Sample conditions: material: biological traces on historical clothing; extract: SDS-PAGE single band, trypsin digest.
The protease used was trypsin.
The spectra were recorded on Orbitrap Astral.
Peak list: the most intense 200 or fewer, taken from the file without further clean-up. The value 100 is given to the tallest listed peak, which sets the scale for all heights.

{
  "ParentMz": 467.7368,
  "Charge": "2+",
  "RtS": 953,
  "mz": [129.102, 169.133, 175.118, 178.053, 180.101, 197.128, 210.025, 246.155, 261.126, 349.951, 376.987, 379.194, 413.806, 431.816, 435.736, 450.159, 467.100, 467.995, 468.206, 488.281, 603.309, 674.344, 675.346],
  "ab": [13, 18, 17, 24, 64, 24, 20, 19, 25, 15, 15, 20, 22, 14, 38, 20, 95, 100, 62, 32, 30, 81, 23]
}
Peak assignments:
175.118 → y1
246.155 → y2
488.281 → y4
603.309 → y5
674.344 → y6
261.126 → b2
197.128 → b2-CH4SO
435.736 → p-CH4SO++
675.346 → y6 13C
Interpretation: LM(+15.99)ADLEAR (firm, 99%)
Calculated mass: 933.4590 Da
Explained intensity: 37%
Backbone bonds with an ion: 5 of 7
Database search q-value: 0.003
Order taken from the database: L1-M2, L5-E6